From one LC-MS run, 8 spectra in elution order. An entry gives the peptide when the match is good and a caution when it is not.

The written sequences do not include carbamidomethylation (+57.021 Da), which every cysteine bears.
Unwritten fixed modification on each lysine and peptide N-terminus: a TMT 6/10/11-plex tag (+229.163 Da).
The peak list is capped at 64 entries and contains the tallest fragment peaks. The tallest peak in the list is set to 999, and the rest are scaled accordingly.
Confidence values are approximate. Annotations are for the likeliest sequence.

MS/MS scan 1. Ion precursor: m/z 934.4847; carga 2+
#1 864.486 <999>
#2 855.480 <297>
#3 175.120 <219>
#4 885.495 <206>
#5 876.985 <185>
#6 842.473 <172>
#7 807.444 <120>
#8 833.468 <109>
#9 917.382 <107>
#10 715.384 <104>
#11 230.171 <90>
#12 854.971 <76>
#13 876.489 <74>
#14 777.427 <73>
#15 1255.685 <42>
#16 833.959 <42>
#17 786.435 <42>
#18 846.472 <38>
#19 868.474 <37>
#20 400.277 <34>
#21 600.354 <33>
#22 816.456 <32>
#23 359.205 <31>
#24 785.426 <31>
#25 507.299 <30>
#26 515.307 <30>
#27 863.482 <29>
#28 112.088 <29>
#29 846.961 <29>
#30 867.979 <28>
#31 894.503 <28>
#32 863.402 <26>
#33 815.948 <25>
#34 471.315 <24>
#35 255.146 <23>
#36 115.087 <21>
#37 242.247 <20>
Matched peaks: 175.120 [y1]; 885.495 [precursor-H3PO4²⁺]; 715.384 [b5]; 230.171 [whole tag]; 1255.685 [b10-H3PO4]; 400.277 [b2]; 600.354 [b4]; 359.205 [internal TRT]; 515.307 [y4]; 112.088 [immonium R-NH3]; 471.315 [b3]
ID: GLAEDVTRTT[Phospho]PSRR, medium, 65%; alternatively GLAEDVT[Phospho]RTTPSRR, very low, 15%; alternatively GLAEDVTRT[Phospho]TPSRR, very low, 15%
Organism: Mus musculus

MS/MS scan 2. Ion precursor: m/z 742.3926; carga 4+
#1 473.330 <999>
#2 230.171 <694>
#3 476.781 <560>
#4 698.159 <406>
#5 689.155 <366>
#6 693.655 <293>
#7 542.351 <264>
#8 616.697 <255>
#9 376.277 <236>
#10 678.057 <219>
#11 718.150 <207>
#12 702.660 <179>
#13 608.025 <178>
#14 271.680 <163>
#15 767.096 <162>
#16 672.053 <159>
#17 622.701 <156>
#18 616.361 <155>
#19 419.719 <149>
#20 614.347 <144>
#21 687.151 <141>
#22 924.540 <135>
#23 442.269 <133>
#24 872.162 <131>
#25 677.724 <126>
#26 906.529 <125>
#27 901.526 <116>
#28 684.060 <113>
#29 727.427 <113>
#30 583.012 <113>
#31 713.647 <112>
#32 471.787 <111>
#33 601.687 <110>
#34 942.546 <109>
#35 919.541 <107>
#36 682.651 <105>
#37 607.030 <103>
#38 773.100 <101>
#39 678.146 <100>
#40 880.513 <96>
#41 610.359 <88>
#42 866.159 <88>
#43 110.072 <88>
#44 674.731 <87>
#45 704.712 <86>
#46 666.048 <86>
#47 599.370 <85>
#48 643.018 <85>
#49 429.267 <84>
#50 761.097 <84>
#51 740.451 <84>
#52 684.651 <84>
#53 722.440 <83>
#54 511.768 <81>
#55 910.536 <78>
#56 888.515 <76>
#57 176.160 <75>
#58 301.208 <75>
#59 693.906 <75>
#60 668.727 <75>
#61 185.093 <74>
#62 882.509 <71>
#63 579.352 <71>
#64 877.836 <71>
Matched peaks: 473.330 [y2]; 230.171 [whole tag]; 476.781 [b7-H3PO4²⁺]; 542.351 [y3-H3PO4]; 376.277 [y1]; 271.680 [y3-H3PO4²⁺]; 419.719 [y5²⁺]; 614.347 [b4]; 924.540 [y7-H3PO4]; 442.269 [b6²⁺]; 727.427 [b5]; 110.072 [immonium H]; 429.267 [b2]; 740.451 [y5-H3PO4]; 301.208 [b1]
ID: AQGQIRS[Phospho]PTKTHTPSPTS[Phospho]PK, medium, 75%; alternatively AQGQIRSPTKTHT[Phospho]PSPTS[Phospho]PK, very low, 20%
Organism: Mus musculus

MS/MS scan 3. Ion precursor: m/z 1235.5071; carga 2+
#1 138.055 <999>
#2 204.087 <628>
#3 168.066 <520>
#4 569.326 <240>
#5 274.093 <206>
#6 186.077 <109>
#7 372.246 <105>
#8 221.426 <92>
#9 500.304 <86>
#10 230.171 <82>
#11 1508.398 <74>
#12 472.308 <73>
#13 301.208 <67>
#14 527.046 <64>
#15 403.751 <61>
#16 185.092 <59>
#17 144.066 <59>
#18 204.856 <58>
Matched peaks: 569.326 [b4-H3PO4]; 372.246 [b2]; 500.304 [b3]; 230.171 [whole tag]; 472.308 [a3]; 301.208 [b1]
ID: AAQS[Phospho]PQQHSSGDPTEEES[Phospho]PV, low, 45%

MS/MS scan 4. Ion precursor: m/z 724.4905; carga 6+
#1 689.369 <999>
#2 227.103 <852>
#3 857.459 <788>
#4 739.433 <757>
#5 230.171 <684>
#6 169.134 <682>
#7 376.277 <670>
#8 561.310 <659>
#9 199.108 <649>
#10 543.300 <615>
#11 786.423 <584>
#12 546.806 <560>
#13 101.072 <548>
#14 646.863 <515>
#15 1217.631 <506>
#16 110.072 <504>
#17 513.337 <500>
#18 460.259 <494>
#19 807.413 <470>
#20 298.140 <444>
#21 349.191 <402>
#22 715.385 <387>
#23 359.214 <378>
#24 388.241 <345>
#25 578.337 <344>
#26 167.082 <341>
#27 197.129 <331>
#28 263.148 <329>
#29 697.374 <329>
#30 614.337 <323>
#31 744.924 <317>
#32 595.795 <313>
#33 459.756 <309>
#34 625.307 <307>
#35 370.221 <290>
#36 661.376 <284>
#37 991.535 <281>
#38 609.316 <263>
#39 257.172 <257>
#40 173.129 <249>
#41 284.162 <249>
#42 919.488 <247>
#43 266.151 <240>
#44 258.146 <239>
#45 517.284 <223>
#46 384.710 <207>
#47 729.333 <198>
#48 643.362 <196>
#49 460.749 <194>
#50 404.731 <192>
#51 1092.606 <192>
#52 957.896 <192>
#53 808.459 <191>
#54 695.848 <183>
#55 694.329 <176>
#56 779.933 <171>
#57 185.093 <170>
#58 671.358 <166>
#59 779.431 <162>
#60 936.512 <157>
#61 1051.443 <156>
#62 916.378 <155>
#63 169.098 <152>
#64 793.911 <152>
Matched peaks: 689.369 [b4]; 227.103 [internal PE]; 739.433 [y4]; 230.171 [whole tag]; 169.134 [internal PV-CO]; 376.277 [y1]; 561.310 [b3]; 199.108 [internal TP]; 543.300 [b3-H2O]; 786.423 [b5]; 546.806 [y8-H3PO4²⁺]; 101.072 [immonium Q]; 646.863 [y10-H3PO4²⁺]; 110.072 [immonium H]; 513.337 [y2]; 460.259 [b2]; 359.214 [b1]; 167.082 [internal SP-H2O]; 197.129 [internal PV]; 744.924 [y12-H3PO4²⁺]; 595.795 [y8²⁺]; 370.221 [y4²⁺]; 661.376 [a4]; 257.172 [y2²⁺]; 284.162 [internal VSP]; 266.151 [internal VSP-H2O]; 258.146 [internal SLG]; 404.731 [y5-H3PO4²⁺]; 1092.606 [y8-H3PO4]; 957.896 [b15-H3PO4²⁺]; 808.459 [y5-H3PO4]; 695.848 [y10²⁺]; 185.093 [internal SP]; 671.358 [b4-H2O]; 936.512 [y6-H3PO4]; 793.911 [y12²⁺]
ID: ETTQPET[Phospho]CDGHGCETVSPSNSATPVSLGVQS[Phospho]PEHK, very low, 30%; alternatively ETTQPETCDGHGCETVS[Phospho]PSNSATPVSLGVQS[Phospho]PEHK, very low, 20%; alternatively ETTQPETCDGHGCETVSPSNSAT[Phospho]PVSLGVQS[Phospho]PEHK, very low, 15%; alternatively ETTQPETCDGHGCET[Phospho]VSPSNSATPVSLGVQS[Phospho]PEHK, very low, 15%

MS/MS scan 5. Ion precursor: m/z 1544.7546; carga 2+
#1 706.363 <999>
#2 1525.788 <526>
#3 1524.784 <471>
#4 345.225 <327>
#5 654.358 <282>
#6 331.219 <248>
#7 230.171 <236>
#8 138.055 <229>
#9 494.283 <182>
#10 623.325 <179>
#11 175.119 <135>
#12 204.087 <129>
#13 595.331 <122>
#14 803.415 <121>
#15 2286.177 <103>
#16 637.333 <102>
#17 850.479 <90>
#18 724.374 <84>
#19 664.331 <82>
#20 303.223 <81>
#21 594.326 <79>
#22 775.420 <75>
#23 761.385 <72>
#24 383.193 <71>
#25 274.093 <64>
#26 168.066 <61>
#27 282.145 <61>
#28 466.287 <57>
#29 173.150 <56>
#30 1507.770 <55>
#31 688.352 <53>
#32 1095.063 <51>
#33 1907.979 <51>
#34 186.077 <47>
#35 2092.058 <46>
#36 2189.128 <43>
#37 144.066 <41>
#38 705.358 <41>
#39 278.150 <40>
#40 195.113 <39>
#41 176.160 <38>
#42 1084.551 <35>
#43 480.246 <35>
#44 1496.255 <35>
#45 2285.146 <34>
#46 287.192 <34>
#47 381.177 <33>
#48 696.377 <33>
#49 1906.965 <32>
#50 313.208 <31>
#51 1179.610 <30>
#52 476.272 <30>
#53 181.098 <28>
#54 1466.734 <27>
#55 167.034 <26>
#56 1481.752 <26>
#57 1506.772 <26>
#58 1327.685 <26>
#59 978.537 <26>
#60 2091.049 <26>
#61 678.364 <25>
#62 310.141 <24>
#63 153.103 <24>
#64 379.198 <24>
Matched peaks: 706.363 [b4-H3PO4]; 1525.788 [y14 iso1]; 1524.784 [y14]; 345.225 [y3]; 654.358 [y6]; 331.219 [b1]; 230.171 [whole tag]; 494.283 [b2]; 623.325 [b3]; 175.119 [y1]; 595.331 [a3]; 803.415 [b5-H3PO4]; 637.333 [y6-NH3]; 850.479 [y8]; 303.223 [a1]; 383.193 [internal PGLD]; 282.145 [internal PPS]; 466.287 [a2]; 1507.770 [y14-NH3]; 1907.979 [y18 iso1]; 2092.058 [y20 iso1]; 705.358 [y13-H2O²⁺]; 195.113 [internal PP]; 1084.551 [b8-H3PO4]; 480.246 [internal PGLDP]; 2285.146 [y22]; 381.177 [internal PPDA]; 1906.965 [y18]; 1179.610 [y11]; 476.272 [b2-H2O]; 1466.734 [b12-H3PO4]; 1506.772 [y14-H2O]; 978.537 [y9]; 2091.049 [y20]; 310.141 [internal PPD]; 379.198 [internal PPPS]
ID: TYET[Phospho]PPPSPGLDPTFSNQPVPPDAVR, low, 50%; alternatively TYETPPPS[Phospho]PGLDPTFSNQPVPPDAVR, low, 45%
Organism: Mus musculus

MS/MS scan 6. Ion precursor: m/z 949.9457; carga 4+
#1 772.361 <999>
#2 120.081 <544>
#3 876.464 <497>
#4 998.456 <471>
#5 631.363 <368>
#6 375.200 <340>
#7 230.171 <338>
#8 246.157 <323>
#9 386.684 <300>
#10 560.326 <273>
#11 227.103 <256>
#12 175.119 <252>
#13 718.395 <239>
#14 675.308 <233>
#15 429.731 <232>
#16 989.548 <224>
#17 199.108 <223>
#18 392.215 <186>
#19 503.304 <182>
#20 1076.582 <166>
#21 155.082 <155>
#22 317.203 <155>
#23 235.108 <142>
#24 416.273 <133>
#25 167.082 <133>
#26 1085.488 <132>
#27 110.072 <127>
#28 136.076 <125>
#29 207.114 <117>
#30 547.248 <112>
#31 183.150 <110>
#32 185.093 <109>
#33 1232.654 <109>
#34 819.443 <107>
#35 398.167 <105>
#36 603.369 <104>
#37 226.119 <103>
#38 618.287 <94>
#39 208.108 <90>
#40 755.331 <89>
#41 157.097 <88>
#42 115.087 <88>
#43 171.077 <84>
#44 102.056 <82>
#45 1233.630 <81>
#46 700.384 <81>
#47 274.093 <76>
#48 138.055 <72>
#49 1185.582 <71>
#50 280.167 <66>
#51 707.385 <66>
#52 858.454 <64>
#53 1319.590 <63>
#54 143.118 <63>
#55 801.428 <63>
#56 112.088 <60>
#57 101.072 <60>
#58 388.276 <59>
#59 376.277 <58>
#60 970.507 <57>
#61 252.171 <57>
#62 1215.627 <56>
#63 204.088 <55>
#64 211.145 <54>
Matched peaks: 772.361 [y8]; 120.081 [immonium F]; 876.464 [b8]; 998.456 [y10]; 631.363 [b5]; 375.200 [y3]; 230.171 [whole tag]; 246.157 [y2]; 386.684 [y8²⁺]; 560.326 [b4]; 227.103 [internal PE]; 175.119 [y1]; 718.395 [b6]; 675.308 [y7]; 989.548 [b9]; 199.108 [internal PE-CO]; 503.304 [b3]; 1076.582 [b10]; 155.082 [internal PG]; 317.203 [b1]; 235.108 [internal FS]; 416.273 [b2]; 167.082 [internal SP-H2O]; 1085.488 [y11]; 207.114 [internal FS-CO]; 547.248 [y5]; 183.150 [internal PL-CO]; 185.093 [internal SP]; 819.443 [b7]; 398.167 [internal PGAGD]; 603.369 [a5]; 226.119 [internal PGA]; 618.287 [y6]; 755.331 [y8-NH3]; 157.097 [internal SP-CO]; 102.056 [immonium E]; 700.384 [b6-H2O]; 858.454 [b8-H2O]; 1319.590 [y13]; 801.428 [b7-H2O]; 112.088 [immonium R-NH3]; 388.276 [a2]; 211.145 [internal PL]
ID: SVSGASTGLSSS[Phospho]PLSSPRS[Phospho]PVFSFSPEPGAGDEAR, very low, 25%; alternatively SVSGASTGLSSS[Phospho]PLSS[Phospho]PRSPVFSFSPEPGAGDEAR, very low, 20%; alternatively SVSGASTGLSSSPLSS[Phospho]PRS[Phospho]PVFSFSPEPGAGDEAR, very low, 15%; alternatively SVSGASTGLSSS[Phospho]PLS[Phospho]SPRSPVFSFSPEPGAGDEAR, very low, 5%

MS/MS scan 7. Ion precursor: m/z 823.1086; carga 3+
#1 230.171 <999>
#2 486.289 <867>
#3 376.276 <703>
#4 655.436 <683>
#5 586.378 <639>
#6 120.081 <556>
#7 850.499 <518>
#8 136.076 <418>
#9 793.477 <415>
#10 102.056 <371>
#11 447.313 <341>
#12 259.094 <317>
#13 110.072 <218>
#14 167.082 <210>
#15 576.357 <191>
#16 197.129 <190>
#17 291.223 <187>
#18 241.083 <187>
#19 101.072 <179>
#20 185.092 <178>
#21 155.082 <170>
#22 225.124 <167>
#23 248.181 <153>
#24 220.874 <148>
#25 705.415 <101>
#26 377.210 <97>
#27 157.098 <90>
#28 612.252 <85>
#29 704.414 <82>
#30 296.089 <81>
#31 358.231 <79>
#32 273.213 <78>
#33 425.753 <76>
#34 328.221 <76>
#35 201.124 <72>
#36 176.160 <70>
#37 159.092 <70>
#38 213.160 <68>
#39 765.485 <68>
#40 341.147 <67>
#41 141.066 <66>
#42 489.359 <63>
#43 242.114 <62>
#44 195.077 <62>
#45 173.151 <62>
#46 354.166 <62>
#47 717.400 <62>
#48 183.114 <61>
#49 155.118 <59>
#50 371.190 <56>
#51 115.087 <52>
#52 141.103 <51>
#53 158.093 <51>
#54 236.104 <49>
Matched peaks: 230.171 [whole tag]; 486.289 [b2]; 376.276 [y1]; 655.436 [y4-H3PO4]; 850.499 [b6]; 793.477 [b5]; 101.072 [immonium Q]; 377.210 [y4²⁺]; 358.231 [b1]; 328.221 [y4-H3PO4²⁺]; 765.485 [a5]; 489.359 [y2]; 242.114 [internal GPS]
ID: QQPPLGPSSSLLS[Phospho]LPS[Phospho]LK, low, 60%; alternatively QQPPLGPSS[Phospho]SLLSLPS[Phospho]LK, very low, 10%; alternatively QQPPLGPSSS[Phospho]LLSLPS[Phospho]LK, very low, 10%; alternatively QQPPLGPS[Phospho]SSLLSLPS[Phospho]LK, very low, 10%
Organism: Mus musculus

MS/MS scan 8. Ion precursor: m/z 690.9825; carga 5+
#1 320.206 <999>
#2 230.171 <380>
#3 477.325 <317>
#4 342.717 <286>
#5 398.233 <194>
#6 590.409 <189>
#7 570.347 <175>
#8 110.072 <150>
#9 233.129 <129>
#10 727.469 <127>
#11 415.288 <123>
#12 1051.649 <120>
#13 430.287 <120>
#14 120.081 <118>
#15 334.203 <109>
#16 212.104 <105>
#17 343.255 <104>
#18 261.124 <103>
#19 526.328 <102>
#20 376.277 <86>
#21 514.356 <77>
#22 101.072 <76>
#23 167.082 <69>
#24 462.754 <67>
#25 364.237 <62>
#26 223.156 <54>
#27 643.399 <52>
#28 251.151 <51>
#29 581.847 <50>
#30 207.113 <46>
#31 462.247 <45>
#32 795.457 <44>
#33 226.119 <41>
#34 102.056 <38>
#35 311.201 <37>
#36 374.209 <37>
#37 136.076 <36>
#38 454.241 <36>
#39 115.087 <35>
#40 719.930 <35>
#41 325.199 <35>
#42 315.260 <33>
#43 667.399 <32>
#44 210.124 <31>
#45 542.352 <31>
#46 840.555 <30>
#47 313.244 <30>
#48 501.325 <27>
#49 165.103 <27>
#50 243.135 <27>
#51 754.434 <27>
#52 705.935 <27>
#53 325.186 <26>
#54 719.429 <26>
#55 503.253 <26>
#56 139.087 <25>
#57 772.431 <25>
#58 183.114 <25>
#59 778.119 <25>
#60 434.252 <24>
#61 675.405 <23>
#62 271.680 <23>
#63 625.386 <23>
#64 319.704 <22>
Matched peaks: 230.171 [whole tag]; 477.325 [y2]; 590.409 [y3]; 570.347 [b4-H3PO4]; 110.072 [immonium H]; 727.469 [y4]; 1051.649 [y7]; 430.287 [b2]; 120.081 [immonium F]; 343.255 [b1]; 526.328 [y7²⁺]; 376.277 [y1]; 514.356 [internal VGK]; 101.072 [immonium Q]; 364.237 [y4²⁺]; 643.399 [internal EVGK]; 581.847 [y8-NH3²⁺]; 462.247 [internal PNLH]; 795.457 [b6-H3PO4]; 102.056 [immonium E]; 374.209 [internal PYL]; 136.076 [immonium Y]; 719.930 [b10-H3PO4²⁺ iso1]; 315.260 [a1]; 667.399 [b5-H3PO4]; 840.555 [y5]; 501.325 [b3]; 325.186 [internal PNL]; 719.429 [b10-H3PO4²⁺]; 503.253 [internal PYLE]; 675.405 [internal GKPY]
ID: LSAS[Phospho]PQEVGKPYLESFQPNLHITK, high, 99%
Theoretical neutral mass: 3449.8568 Da
Share of listed intensity explained: 49%
Organism: Mus musculus
Residues whose order the peaks leave open: S4-Q17, P18-N19

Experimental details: Sample: Mus musculus. Phosphoproteomics of mouse models of neurodegeneration (CK-p25, 5XFAD, Tau P301S) in hippocampus and cortex, compared with wild-type or control mice. TMT-multiplexed peptides were enriched for phosphotyrosine, MAPK/CDK substrate motifs or global phosphopeptides. The peptides result from digestion with trypsin. Fragment ions were generated by HCD.